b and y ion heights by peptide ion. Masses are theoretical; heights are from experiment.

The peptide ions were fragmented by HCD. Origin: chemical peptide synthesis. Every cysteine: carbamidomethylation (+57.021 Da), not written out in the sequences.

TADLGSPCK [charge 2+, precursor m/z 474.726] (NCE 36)
147.113 = 30 y1, 173.092 = 400 b2, 288.119 = 380 b3, 307.143 = 220 y2, 404.196 = 999 y3, 491.228 = 130 y4
548.250 = 320 y5, 661.334 = 210 y6, 776.361 = 290 y7, 847.398 = 50 y8

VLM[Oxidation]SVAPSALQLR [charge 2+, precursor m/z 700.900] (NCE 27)
175.119 = 10 y1, 213.160 = 50 b2, 288.203 = 10 y2, 360.195 = 130 b3, 392.737 = 10 y7(2+), 416.262 = 20 y3
447.227 = 80 b4, 529.346 = 10 y4, 546.296 = 80 b5, 594.824 = 80 y11(2+), 617.333 = 80 b6, 651.366 = 30 y12(2+)
687.415 = 20 y6, 784.468 = 879 y7, 855.505 = 999 y8, 954.573 = 110 y9, 1041.605 = 250 y10, 1188.641 = 50 y11

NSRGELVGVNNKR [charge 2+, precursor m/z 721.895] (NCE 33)
175.119 = 999 y1, 202.082 = 70 b2, 303.214 = 90 y2, 358.183 = 200 b3, 417.257 = 40 y3, 531.300 = 90 y4
544.247 = 190 b5, 630.368 = 30 y5, 657.331 = 110 b6, 664.873 = 30 y12(2+), 687.390 = 330 y6, 756.400 = 140 b7
786.458 = 150 y7, 813.421 = 100 b8, 899.542 = 220 y8, 912.490 = 120 b9, 1026.533 = 90 b10, 1028.585 = 60 y9
1085.606 = 330 y10, 1140.576 = 90 b11, 1268.671 = 480 b12

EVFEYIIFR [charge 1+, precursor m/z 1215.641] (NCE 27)
175.119 = 529 y1, 322.187 = 160 y2, 376.187 = 160 b3, 435.271 = 120 y3, 505.229 = 410 b4, 548.355 = 90 y4
668.293 = 869 b5, 711.419 = 999 y5, 781.377 = 769 b6, 840.461 = 100 y6, 894.461 = 340 b7, 1086.598 = 370 y8

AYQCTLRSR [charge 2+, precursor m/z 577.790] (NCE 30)
175.119 = 819 y1, 235.108 = 688 b2, 262.151 = 459 y2, 363.166 = 295 b3, 396.711 = 279 y6(2+), 418.252 = 65 y3
460.740 = 999 y7(2+), 542.272 = 573 y8(2+), 632.384 = 82 y5, 792.414 = 360 y6, 893.430 = 377 b7, 920.473 = 213 y7
980.462 = 410 b8

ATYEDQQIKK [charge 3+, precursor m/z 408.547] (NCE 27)
147.113 = 150 y1, 173.092 = 250 b2, 275.208 = 150 y2, 322.708 = 30 y5(2+), 380.222 = 130 y6(2+), 388.292 = 70 y3
444.743 = 280 y7(2+), 516.350 = 60 y4, 526.275 = 999 y8(2+), 539.264 = 40 b9(2+), 576.798 = 290 y9(2+), 644.409 = 100 y5
759.436 = 400 y6, 888.479 = 300 y7

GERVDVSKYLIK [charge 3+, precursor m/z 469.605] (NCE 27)
147.113 = 440 y1, 187.071 = 20 b2, 260.197 = 120 y2, 268.676 = 10 y4(2+), 279.138 = 70 b5(2+), 328.672 = 30 b6(2+)
332.723 = 70 y5(2+), 343.172 = 40 b3, 372.188 = 30 b7(2+), 373.281 = 80 y3, 376.239 = 200 y6(2+), 425.773 = 629 y7(2+)
436.235 = 50 b8(2+), 442.241 = 40 b4, 483.287 = 10 y8(2+), 517.767 = 220 b9(2+), 532.821 = 10 y9(2+), 536.344 = 380 y4
557.268 = 999 b5, 574.309 = 490 b10(2+), 610.872 = 30 y10(2+), 630.851 = 220 b11(2+), 656.336 = 330 b6, 664.439 = 160 y5
743.368 = 280 b7, 751.471 = 240 y6, 850.540 = 10 y7, 871.463 = 100 b8, 1034.526 = 20 b9, 1147.611 = 10 b10

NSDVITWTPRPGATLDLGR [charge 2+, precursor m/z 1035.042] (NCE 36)
175.119 = 310 y1, 202.082 = 320 b2, 232.140 = 40 y2, 317.109 = 430 b3, 345.224 = 999 y3, 416.178 = 250 b4
460.251 = 20 y4, 529.262 = 30 b5, 576.828 = 80 y11(2+), 630.309 = 40 b6, 827.457 = 30 y15(2+), 876.991 = 210 y16(2+)
899.495 = 170 y9, 1152.648 = 20 y11, 1170.590 = 30 b10, 1724.860 = 170 b16

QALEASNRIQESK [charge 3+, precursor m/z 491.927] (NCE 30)
147.113 = 134 y1, 200.103 = 73 b2, 234.145 = 414 y2, 313.187 = 37 b3, 363.187 = 49 y3, 435.725 = 24 b8(2+)
437.741 = 49 y7(2+), 481.257 = 353 y8(2+), 491.246 = 73 y4, 492.267 = 183 b9(2+), 516.775 = 999 y9(2+), 581.297 = 877 y10(2+)
604.330 = 37 y5, 620.818 = 12 b11(2+), 637.839 = 512 y11(2+), 664.334 = 73 b12(2+), 673.357 = 146 y12(2+), 961.506 = 37 y8
1032.543 = 49 y9

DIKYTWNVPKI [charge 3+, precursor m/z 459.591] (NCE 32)
132.102 = 160 y1, 179.128 = 20 y3(2+), 229.118 = 80 b2, 260.197 = 270 y2, 311.166 = 20 b5(2+), 357.250 = 999 y3
456.318 = 140 y4, 520.277 = 100 b4, 570.361 = 150 y5, 574.827 = 20 y9(2+), 621.324 = 180 b5, 623.335 = 10 b10(2+)
756.440 = 20 y6, 807.404 = 40 b6, 921.446 = 40 b7, 1020.551 = 20 y8

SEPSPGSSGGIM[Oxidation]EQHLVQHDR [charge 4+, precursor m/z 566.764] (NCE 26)
217.082 = 180 b2, 436.875 = 20 y10(3+), 474.570 = 20 y11(3+), 493.577 = 30 y12(3+), 512.584 = 40 y13(3+), 541.595 = 30 y14(3+)
555.263 = 30 y4, 581.292 = 40 y9(2+), 621.964 = 999 y17(3+), 650.974 = 140 y18(3+), 654.332 = 20 y5, 654.809 = 190 y10(2+)
683.325 = 420 y19(3+), 711.351 = 20 y11(2+), 739.862 = 40 y12(2+), 768.373 = 80 y13(2+), 811.889 = 80 y14(2+), 855.394 = 20 b17(2+)
883.916 = 60 y16(2+), 932.442 = 170 y17(2+), 975.958 = 30 y18(2+)

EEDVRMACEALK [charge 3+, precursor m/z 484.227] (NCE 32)
147.113 = 589 y1, 259.092 = 30 b2, 260.197 = 280 y2, 310.657 = 60 y5(2+), 331.234 = 240 y3, 346.176 = 20 y6(2+)
460.277 = 190 y4, 489.747 = 829 y8(2+), 539.281 = 769 y9(2+), 596.794 = 999 y10(2+), 620.307 = 390 y5, 661.316 = 150 y11(2+)
691.344 = 220 y6, 822.385 = 80 y7

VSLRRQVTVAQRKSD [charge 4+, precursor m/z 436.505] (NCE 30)
134.045 = 428 y1, 221.077 = 143 y2, 306.701 = 143 b5(2+), 465.616 = 143 b12(3+), 470.788 = 714 b8(2+), 508.314 = 999 b13(3+)
520.322 = 571 b9(2+), 537.325 = 428 b14(3+), 548.648 = 143 y14(3+), 555.841 = 285 b10(2+), 633.331 = 143 y5, 704.369 = 285 y6

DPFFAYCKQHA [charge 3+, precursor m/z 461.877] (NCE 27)
213.087 = 165 b2, 227.114 = 82 y2, 322.153 = 31 y5(2+), 355.172 = 31 y3, 360.155 = 72 b3, 403.684 = 154 y6(2+)
439.203 = 443 y7(2+), 483.267 = 62 y4, 507.224 = 21 b4, 512.737 = 999 y8(2+), 578.261 = 51 b5, 586.271 = 927 y9(2+)
634.798 = 113 y10(2+), 643.298 = 113 y5, 741.324 = 82 b6, 806.361 = 93 y6, 877.398 = 113 y7